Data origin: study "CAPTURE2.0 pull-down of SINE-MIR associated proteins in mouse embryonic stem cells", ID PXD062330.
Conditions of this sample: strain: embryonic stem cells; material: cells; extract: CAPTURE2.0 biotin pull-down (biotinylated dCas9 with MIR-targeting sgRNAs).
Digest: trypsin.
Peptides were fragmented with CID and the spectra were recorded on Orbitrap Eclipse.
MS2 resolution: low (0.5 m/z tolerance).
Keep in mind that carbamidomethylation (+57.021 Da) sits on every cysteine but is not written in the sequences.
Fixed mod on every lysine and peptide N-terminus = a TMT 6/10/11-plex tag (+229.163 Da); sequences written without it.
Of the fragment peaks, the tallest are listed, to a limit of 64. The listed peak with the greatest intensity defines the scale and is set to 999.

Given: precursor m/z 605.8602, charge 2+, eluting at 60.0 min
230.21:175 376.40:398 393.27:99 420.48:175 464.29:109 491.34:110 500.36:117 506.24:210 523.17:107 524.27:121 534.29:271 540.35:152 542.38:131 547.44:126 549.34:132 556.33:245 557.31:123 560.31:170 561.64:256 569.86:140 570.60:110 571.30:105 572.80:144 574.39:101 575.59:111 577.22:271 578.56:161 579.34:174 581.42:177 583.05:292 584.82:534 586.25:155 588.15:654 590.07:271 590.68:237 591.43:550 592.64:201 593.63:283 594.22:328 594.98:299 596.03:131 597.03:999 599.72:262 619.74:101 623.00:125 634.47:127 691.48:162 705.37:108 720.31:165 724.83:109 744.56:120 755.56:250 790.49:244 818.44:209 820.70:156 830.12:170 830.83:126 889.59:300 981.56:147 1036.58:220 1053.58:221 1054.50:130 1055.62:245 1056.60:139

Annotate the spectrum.
577.22 → y5
705.37 → y6
818.44 → y7
393.27 → b1
506.24 → b2
634.47 → b3
691.48 → b4
790.49 → b5
889.59 → b6
1036.58 → b7
560.31 → y5-NH3
597.03 → prec-H2O++

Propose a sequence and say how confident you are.
YLQGVVFR [confident]

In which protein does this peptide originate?
Zinc finger protein 462 (Znf462, B1AWL2), residues 2283 to 2290; it is shared, with other genes numbering 1.

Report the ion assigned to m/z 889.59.
At m/z 889.59 the ion is b6, which denotes the first 6 residues (YLQGVV), charge 1+.

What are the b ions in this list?
b1, b2, b3, b4, b5, b6 and b7.